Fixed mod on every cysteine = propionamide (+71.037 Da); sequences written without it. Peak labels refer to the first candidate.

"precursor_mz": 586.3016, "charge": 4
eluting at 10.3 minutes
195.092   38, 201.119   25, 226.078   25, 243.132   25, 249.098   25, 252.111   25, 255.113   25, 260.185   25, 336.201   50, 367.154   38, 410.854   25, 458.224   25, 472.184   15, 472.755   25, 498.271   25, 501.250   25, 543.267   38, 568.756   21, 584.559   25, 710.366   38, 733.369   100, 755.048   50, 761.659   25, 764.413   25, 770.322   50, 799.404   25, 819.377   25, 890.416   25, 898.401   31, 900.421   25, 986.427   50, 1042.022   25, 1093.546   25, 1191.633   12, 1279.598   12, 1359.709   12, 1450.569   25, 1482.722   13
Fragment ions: 195.09 [b2+], 252.11 [b3+], 543.27 [b5+], 733.37 [b13++], 764.41 [y6+], 1042.02 [b18++], 1093.55 [y9+]
Leading candidate: HGGYKPTDKHKTDLNFENLK (prob. 0.90)
Modifications: none; Elemental formula: C104H160N30O32; Calculated monoisotopic mass: 2341.1815 Da; Explained intensity: 25%; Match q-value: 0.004; Source protein: creatine kinase (ckma, A0A8C4GJ74); Taxon: Dicentrarchus labrax; Measured neutral mass: 2341.177 Da; Order not shown by the fragments: H1-G2, Y4-K5, P6-K11, T12-D13, N15-N18, L19-K20

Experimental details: The sample was taken from Dicentrarchus labrax. Recorded for this sample: run type: pooled QC. Digestion protease: trypsin. Analysis was carried out on TripleTOF 5600.